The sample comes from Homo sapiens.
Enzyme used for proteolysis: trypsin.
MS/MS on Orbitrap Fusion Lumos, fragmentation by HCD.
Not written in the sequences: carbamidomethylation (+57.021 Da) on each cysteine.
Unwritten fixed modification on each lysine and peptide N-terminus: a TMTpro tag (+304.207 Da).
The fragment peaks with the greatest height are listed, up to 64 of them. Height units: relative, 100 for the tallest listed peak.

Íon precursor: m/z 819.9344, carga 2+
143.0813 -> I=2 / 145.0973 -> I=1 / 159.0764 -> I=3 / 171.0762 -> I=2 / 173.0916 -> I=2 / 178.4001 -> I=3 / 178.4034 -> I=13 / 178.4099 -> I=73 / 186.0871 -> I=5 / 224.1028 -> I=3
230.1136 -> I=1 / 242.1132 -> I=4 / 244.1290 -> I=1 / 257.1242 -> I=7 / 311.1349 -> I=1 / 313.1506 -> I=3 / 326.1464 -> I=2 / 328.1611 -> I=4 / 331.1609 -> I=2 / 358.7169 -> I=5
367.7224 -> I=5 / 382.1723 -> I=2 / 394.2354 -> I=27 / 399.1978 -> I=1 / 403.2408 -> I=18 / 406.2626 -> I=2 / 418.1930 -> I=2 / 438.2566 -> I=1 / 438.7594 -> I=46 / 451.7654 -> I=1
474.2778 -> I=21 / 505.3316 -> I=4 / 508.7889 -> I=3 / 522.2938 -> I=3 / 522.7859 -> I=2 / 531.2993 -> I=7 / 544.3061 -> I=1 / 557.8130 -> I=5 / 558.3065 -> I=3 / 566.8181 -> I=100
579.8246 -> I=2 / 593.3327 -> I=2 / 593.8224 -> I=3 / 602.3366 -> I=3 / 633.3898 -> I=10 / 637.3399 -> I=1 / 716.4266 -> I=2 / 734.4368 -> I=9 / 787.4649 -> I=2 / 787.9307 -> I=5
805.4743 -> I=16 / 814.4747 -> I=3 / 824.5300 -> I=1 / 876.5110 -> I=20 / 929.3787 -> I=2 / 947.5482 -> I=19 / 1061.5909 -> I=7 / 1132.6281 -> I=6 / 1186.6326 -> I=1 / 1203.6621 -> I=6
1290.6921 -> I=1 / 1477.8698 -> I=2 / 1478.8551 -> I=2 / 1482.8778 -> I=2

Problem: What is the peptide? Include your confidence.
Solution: TVQTAAANAASTAAS
Confidence in the match: firm, 99%

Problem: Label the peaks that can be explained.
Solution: 876.51 b6, 947.55 b7, 805.47 b5, 633.39 b3, 734.44 b4, 1061.59 b8, 257.12 internal-AAN, 1132.63 b9, 1203.66 b10, 505.33 b2, 328.16 internal-AAAN, 159.08 y2-H2O, 331.16 y4-H2O, 716.43 b4-H2O, 406.26 b1, 787.46 b5-H2O, 418.19 y5-H2O, 230.11 y3-H2O, 244.13 internal-TAA, 1186.63 b10-NH3, 1290.69 b11

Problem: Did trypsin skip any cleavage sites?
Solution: None were missed.